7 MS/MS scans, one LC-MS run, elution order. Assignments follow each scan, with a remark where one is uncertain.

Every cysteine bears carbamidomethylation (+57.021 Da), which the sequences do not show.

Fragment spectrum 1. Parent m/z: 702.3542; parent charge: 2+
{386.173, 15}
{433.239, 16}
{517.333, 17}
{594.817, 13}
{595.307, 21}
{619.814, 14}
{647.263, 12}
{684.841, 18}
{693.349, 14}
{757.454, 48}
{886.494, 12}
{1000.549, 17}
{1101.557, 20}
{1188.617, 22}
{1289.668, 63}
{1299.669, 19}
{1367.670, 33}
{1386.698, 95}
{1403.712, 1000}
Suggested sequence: NTSTNEPVKGASAK
Confidence in the match: high, 90%
Interpreted peaks:
mz,ion
433.239,y5
594.817,y12²⁺
647.263,b6
693.349,precursor-H2O²⁺
757.454,y8
886.494,y9
1000.549,y10
1188.617,y12
1289.668,y13
1403.712,precursor

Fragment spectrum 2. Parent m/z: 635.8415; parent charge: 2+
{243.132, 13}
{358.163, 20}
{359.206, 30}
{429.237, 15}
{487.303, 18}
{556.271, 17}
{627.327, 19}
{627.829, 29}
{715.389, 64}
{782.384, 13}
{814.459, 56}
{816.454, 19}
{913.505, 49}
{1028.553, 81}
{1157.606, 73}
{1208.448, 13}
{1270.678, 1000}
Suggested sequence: IEDVVNNKPSR
Confidence in the match: very high, 99%
Interpreted peaks:
mz,ion
243.132,b2
358.163,b3
359.206,y3
487.303,y4
627.327,precursor-NH3²⁺
627.829,precursor-NH3²⁺ isotope
715.389,y6
814.459,y7
1028.553,y9
1157.606,y10
1270.678,precursor

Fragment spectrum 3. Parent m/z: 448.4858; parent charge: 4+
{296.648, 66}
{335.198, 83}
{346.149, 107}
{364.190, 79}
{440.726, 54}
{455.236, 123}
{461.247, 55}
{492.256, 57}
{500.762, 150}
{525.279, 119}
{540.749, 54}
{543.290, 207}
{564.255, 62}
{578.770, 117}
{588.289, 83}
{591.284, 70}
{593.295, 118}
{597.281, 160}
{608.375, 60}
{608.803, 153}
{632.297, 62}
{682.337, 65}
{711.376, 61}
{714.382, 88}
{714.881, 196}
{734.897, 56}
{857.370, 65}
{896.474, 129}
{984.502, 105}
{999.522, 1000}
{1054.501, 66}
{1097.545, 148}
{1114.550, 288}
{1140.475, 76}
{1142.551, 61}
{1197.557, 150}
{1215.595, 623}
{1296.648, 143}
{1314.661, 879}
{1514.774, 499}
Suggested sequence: IYSIVTDHYRPSPSR
Confidence in the match: very high, 99%
Interpreted peaks:
mz,ion
364.190,b3
525.279,y5-H2O
543.290,y5
714.382,y12²⁺
999.522,y8
1114.550,y9
1215.595,y10
1296.648,y11-H2O
1314.661,y11
1514.774,y13

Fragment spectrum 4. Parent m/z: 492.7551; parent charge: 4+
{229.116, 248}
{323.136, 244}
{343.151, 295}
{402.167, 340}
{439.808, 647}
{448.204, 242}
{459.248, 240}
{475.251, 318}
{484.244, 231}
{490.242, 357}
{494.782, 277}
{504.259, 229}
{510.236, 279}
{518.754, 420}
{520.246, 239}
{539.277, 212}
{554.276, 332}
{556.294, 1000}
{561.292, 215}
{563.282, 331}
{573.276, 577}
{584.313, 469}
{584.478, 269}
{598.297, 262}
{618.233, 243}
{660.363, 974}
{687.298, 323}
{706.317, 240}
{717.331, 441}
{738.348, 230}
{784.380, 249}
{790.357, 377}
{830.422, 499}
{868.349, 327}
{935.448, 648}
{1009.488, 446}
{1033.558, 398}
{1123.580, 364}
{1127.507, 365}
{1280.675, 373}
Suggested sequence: DREFSATKPYIVIDGEK
Confidence in the match: high, 90%
Interpreted peaks:
mz,ion
448.204,y4
561.292,y5
598.297,b10²⁺
660.363,y6
706.317,b6
935.448,b8
1033.558,y9

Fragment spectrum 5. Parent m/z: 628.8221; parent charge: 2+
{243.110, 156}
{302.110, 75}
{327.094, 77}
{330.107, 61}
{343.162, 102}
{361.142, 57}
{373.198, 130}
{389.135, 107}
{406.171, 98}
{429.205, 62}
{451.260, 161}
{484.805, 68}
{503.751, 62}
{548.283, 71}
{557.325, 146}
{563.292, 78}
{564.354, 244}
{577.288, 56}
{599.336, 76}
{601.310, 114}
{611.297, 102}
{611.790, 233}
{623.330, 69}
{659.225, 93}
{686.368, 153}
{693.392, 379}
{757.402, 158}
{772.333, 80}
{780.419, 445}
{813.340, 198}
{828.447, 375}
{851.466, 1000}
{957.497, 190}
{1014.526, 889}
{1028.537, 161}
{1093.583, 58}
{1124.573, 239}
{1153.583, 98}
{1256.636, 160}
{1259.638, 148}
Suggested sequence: DLAEAAEALPEK
Confidence in the match: very high, 99%
Interpreted peaks:
mz,ion
343.162,internal-AEAA
429.205,b4
557.325,y5
686.368,y6
757.402,y7
828.447,y8
957.497,y9
1028.537,y10
1124.573,y11-NH3
1256.636,precursor

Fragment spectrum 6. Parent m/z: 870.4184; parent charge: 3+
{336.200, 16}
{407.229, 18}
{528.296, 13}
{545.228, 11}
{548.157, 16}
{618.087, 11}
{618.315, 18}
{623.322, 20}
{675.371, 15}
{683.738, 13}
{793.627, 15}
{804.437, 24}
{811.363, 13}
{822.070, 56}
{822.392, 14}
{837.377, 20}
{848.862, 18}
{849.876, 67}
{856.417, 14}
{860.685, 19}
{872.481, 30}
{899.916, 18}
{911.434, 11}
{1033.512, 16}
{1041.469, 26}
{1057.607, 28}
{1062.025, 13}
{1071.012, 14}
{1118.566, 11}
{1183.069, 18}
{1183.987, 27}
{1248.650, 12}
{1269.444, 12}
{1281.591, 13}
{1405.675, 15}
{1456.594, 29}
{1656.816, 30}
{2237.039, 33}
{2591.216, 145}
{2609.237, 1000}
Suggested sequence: FPENGNIYSVNEGNYVHFPQGVK
Confidence in the match: low, 60%
Interpreted peaks:
mz,ion
545.228,b5
623.322,y11²⁺
675.371,y6
1041.469,b18²⁺
1183.069,y21²⁺
1656.816,y15-H2O
2609.237,precursor

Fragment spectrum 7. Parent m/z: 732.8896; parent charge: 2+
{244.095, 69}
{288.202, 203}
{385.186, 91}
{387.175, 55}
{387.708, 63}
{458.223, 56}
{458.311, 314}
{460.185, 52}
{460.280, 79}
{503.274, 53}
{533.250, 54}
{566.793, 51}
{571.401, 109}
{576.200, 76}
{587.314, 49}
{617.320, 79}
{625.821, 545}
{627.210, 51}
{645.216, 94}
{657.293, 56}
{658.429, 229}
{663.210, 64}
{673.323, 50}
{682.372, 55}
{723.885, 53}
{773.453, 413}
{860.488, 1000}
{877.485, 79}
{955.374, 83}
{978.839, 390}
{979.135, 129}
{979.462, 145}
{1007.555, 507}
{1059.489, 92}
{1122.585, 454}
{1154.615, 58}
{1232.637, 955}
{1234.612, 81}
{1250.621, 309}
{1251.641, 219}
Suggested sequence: TIQDFSDSLGILR
Confidence in the match: very high, 99%
Interpreted peaks:
mz,ion
244.095,internal-QD
288.202,y2
458.223,b4
458.311,y4
571.401,y5
617.320,y11-NH3²⁺
625.821,y11²⁺
658.429,y6
682.372,y12²⁺
723.885,precursor-H2O²⁺
773.453,y7
860.488,y8
1007.555,y9
1122.585,y10
1232.637,y11-H2O
1250.621,y11

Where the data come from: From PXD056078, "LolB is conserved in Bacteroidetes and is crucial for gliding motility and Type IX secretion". Sample: Flavobacterium johnsoniae. Proteins were subjected to digestion with trypsin. Spectra from timsTOF Pro.